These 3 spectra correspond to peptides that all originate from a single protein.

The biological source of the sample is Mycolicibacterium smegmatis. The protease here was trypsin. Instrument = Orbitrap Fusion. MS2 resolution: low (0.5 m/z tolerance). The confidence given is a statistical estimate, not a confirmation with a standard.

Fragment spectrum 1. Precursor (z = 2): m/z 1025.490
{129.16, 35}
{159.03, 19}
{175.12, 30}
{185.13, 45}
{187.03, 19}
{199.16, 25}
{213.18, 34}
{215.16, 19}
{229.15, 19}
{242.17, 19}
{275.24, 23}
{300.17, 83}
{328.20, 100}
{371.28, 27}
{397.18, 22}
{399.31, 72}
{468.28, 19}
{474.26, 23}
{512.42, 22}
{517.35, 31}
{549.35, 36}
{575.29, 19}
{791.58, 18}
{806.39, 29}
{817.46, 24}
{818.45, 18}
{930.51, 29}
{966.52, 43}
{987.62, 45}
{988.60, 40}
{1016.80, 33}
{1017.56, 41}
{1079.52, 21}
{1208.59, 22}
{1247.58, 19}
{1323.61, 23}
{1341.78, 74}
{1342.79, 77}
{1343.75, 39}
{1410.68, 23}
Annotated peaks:
275.24,y(2) +KK
575.29,y(4) +NW
806.39,y(6) +AC[+57.0215]
966.52,y(7) +C[+57.0215]
1079.52,y(8) +L
1208.59,y(9) +E
1323.61,y(10) +D
1410.68,y(11) +S
213.18,b(2) +VL
328.20,b(3) +D
399.31,b(4) +A
512.42,b(5) +L
129.16,y(1)-H2O
817.46,y(13)-H2O(2+)
185.13,a(2)
300.17,a(3)
371.28,a(4)
1016.80,prec-H2O(2+)
159.03,immonium W
Plausible peptides:
#1 VLDALQSDELC[+57.0215]AC[+57.0215]NWKK (confidence 0.99)

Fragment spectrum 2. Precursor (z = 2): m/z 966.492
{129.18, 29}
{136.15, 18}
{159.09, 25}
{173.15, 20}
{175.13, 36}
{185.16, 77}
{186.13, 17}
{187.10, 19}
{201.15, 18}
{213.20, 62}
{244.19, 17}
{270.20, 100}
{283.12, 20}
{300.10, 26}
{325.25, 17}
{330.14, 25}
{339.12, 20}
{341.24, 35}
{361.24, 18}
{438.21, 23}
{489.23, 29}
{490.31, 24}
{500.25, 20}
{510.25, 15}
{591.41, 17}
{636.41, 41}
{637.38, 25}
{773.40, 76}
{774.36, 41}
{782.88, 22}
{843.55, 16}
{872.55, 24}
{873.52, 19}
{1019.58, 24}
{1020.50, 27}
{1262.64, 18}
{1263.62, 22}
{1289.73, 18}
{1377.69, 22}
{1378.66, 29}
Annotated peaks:
175.13,y(1) +R
361.24,y(2) +W
489.23,y(3) +Q
636.41,y(4) +F
773.40,y(5) +H
872.55,y(6) +V
1019.58,y(7) +F
1262.64,y(9) +NE
1377.69,y(10) +D
213.20,b(2) +VL
270.20,b(3) +G
438.21,b(5)-H2O
185.16,a(2)
341.24,a(4)
159.09,immonium W
774.36,y(5) 13C
Plausible peptides:
#1 VLGVSVDNEFVHFQWR (confidence 0.99)

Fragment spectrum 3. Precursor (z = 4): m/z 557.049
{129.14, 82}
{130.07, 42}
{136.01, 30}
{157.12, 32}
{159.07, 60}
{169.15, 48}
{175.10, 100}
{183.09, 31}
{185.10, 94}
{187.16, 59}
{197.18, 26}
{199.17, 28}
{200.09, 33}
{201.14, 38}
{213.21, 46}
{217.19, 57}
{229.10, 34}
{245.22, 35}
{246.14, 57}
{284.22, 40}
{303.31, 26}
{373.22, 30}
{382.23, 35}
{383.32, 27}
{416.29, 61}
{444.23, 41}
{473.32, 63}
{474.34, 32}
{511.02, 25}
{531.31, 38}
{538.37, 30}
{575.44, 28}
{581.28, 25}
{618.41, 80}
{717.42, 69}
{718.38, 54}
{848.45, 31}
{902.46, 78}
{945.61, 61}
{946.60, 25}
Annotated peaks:
175.10,y(1) +R
303.31,y(2) +K
416.29,y(3) +L
531.31,y(4) +D
618.41,y(5) +S
717.42,y(6) +V
848.45,y(7) +M
473.32,y(8)(2+) +P
200.09,b(2) +AQ
169.15,b(3)(2+) +H
581.28,b(5) +ED
157.12,y(1)-H2O
183.09,b(2)-NH3
Plausible peptides:
#1 AQHEDLKTLPFPMVSDLKR (confidence 0.99)

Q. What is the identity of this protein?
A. Alkyl hydroperoxide reductase C (MSMEG_4891, A0R1V9).

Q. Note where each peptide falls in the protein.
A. VLGVSVDNEFVHFQWR (82-97), AQHEDLKTLPFPMVSDLKR (98-116), VLDALQSDELCACNWKK (164-180).

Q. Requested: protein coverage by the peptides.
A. 52 of 195 residues; coverage 27%.